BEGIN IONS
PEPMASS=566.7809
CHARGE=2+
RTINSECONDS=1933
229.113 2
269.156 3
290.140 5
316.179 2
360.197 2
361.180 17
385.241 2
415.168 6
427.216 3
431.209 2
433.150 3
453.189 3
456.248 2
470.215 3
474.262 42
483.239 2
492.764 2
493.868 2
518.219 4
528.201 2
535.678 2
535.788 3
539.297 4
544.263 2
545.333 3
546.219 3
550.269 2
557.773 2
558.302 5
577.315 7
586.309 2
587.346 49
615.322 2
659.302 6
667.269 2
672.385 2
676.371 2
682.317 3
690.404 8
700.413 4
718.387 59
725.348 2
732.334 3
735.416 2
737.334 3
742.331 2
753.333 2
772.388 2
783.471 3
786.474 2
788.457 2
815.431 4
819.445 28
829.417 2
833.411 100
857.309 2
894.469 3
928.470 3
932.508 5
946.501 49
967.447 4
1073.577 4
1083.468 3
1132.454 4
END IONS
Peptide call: GELDMLIADR
Assignment confidence: very high, 99%
Close rivals: none found
PTMs: none | Molecular formula: C47H81N13O17S | Theoretical neutral mass: 1131.5594 Da | Share of listed intensity explained: 65% | Bonds covered: 7 of 9 | Measured neutral mass: 1131.547 Da | Residues the ladder does not order: G1-E2, D9-R10
Annotated peaks:
- y7, 833.411
- y6, 718.387
- y8, 946.501
- y5, 587.346
- y4, 474.262
- y3, 361.180
- b6, 659.302
- y2, 290.140
- b5, 546.219
- y4-H2O, 456.248
- precursor-H2O 2+, 557.773
- b7, 772.388

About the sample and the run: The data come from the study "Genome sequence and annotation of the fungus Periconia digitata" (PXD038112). The material is from Periconia digitata. Proteomic data were generated to support genome annotation of the fungus Periconia digitata, grown in several liquid media. Mycelium proteins were extracted sequentially with different buffers and analysed by LC-MS/MS. The protein sample was treated with trypsin for digestion. MS used: timsTOF Pro.